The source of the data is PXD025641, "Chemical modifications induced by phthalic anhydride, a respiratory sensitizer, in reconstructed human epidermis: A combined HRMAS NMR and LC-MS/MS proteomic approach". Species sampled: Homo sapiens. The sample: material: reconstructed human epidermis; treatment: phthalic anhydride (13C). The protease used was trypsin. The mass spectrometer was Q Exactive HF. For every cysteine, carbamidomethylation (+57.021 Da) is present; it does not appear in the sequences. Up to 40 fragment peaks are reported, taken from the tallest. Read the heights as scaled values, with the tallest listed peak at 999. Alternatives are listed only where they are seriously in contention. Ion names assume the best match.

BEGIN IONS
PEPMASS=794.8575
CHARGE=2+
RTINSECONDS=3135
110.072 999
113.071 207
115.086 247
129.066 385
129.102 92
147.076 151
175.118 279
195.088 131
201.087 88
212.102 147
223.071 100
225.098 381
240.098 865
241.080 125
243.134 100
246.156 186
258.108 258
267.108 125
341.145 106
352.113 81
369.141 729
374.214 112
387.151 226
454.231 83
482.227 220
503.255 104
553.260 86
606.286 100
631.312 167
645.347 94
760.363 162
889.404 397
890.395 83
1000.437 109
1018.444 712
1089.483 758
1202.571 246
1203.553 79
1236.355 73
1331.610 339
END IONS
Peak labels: y1 at 175.118, y2 at 246.156, y3 at 374.214, y4 at 503.255, y5 at 631.312, y6 at 760.363, y7 at 889.404, y8 at 1018.444, y9 at 1089.483, y10 at 1202.571, y11 at 1331.610, b2 at 258.108, b3 at 387.151, y8-18 at 1000.437, b2-18 at 240.098, b2-17 at 241.080, b3-18 at 369.141, b4-18 at 482.227, b5-18 at 553.260, int(AE) at 201.087, int(EL) at 243.134
Likeliest peptide: EQELAEEEQEQAR
Confidence: 99%
Modified residues: none
Formula: C63H101N19O29
Precursor mass error: -0.5 ppm
Cleavages seen: 11 of 12
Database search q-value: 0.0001
Protein's organism: Homo sapiens
Observed mass: 1587.700 Da
Order not shown by the fragments: E1-Q2